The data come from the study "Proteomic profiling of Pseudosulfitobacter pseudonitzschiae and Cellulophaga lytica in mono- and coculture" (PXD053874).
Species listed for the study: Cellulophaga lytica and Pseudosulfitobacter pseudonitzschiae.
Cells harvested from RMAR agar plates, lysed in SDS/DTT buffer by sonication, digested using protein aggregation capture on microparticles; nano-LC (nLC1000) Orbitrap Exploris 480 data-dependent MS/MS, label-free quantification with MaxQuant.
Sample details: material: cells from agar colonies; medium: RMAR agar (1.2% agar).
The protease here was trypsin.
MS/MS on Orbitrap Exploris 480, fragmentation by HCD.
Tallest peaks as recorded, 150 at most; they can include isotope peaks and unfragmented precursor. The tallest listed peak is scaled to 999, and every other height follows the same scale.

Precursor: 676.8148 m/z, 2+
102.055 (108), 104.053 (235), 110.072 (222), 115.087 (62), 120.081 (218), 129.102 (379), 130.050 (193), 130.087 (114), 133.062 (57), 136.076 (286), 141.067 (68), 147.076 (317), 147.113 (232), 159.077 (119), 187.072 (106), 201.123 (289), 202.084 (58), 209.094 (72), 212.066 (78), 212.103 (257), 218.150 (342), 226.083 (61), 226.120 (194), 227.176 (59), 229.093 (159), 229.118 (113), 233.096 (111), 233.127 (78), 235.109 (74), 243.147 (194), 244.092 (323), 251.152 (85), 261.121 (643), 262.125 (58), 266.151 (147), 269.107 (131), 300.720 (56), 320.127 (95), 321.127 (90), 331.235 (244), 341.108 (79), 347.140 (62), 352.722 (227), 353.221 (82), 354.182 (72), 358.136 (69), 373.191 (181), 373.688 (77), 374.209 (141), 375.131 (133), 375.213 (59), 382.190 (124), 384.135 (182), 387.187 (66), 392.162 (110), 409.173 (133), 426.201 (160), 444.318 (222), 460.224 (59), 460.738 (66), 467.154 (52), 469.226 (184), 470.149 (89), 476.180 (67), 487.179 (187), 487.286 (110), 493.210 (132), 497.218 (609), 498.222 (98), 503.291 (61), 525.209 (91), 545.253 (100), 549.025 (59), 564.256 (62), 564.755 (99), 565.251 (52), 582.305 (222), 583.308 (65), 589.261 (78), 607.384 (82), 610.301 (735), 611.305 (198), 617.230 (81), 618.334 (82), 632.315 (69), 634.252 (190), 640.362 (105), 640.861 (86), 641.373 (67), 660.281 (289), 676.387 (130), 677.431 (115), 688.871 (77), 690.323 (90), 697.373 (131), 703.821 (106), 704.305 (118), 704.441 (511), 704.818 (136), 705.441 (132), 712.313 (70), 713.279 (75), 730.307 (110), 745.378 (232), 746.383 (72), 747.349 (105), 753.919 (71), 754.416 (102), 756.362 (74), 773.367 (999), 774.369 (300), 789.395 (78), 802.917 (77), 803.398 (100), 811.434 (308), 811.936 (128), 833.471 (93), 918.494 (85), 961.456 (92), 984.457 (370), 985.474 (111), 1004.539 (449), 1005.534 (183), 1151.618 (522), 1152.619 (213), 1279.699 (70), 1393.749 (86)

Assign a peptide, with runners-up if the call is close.
NNEEFLLTMNQ
Confidence: secure, 99%

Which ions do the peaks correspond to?
m/z 102.055: immonium E
m/z 104.053: immonium M
m/z 120.081: immonium F
m/z 130.050: y1-NH3
m/z 147.076: y1
m/z 212.066: b2-NH3
m/z 229.093: b2
m/z 244.092: y2-NH3
m/z 261.121: y2
m/z 262.125: y2 M+1
m/z 341.108: b3-NH3
m/z 347.140: int(TMN)
m/z 358.136: b3
m/z 375.131: y3-NH3
m/z 392.162: y3
m/z 460.224: int(LTMN)
m/z 470.149: b4-NH3
m/z 476.180: y4-NH3
m/z 487.179: b4
m/z 493.210: y4
m/z 503.291: int(EFLL)
m/z 589.261: y5-NH3
m/z 617.230: b5-NH3
m/z 634.252: b5
m/z 730.307: b6-NH3
m/z 961.456: b8

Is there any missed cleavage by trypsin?
The peptide contains none.

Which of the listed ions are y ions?
y1, y2, y3 and y4.

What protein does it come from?
Transcription termination factor Rho (rho, F0RGE0, Cellulophaga lytica), residues 542 to 552.

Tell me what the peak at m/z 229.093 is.
The identity of the m/z 229.093 peak is b2: the first 2 residues (NN), charge 1+.